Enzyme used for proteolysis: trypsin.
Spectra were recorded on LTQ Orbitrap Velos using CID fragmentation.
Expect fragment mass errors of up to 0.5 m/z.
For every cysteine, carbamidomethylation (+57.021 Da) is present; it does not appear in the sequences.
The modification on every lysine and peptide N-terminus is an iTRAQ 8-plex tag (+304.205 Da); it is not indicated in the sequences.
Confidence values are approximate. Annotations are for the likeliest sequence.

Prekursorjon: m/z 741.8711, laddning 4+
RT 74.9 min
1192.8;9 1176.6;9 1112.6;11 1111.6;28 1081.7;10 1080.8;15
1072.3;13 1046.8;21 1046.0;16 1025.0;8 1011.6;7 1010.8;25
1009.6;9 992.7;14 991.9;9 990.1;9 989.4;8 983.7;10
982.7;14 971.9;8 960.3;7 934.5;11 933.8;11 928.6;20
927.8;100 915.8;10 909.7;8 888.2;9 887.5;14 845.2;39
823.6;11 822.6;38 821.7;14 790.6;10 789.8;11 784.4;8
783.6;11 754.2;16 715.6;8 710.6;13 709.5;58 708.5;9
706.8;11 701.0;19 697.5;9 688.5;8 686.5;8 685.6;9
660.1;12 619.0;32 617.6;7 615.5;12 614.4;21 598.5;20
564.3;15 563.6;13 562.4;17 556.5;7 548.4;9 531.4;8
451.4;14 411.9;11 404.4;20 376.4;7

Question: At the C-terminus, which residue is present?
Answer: It is phenylalanine (F).

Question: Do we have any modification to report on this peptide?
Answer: Yes: oxidation on M17.

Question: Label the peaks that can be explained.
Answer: 598.5 [y2 +KF], 821.7 [y11^2], 927.8 [y13^2 +PD], 619.0 [y13^3], 1072.3 [y15^2 +CE], 404.4 [b1 +V], 562.4 [b3 +TG], 709.5 [b4 +F], 822.6 [b5 +L], 1111.6 [b7 +CE], 556.5 [b7^2], 1010.8 [b15^2], 1046.0 [b16^2 +A], 376.4 [a1], 710.6 [b4 M+1], 823.6 [b5 M+1], 1112.6 [b7 M+1]

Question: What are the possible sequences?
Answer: {"VTGFLCEPDPVHFSEAM(ox)EKF": "highly likely"}

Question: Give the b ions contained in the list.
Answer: b1, b3, b4, b5, b7, b15 and b16.

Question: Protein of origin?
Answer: Alpha-1,3/1,6-mannosyltransferase ALG2 (Alg2, A6KJG8, Rattus norvegicus), residues 357 to 376.

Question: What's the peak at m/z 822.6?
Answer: m/z 822.6: b5, the first 5 residues (VTGFL), charge 1+.

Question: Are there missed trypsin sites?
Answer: After K19; 1 in total.